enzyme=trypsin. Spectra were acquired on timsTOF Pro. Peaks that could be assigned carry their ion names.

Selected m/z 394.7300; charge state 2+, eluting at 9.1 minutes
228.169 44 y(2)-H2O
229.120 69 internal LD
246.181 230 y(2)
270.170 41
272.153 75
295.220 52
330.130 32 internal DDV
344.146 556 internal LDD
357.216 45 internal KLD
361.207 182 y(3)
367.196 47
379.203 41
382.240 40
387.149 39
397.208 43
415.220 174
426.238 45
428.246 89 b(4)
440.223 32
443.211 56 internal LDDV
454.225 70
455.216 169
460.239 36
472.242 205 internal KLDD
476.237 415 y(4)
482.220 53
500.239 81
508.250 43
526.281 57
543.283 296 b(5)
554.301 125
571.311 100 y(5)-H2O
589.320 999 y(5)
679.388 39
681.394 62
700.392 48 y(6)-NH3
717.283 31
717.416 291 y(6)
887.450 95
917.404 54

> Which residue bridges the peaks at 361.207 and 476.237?
That is a gap of 115.030, so it matches aspartate (D) (residue mass 115.027).

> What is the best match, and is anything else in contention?
1. AKLDDVK (prob. 99%)

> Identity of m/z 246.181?
The ion observed at m/z 246.181 is y(2). It represents the last 2 residues (VK), charge 1+.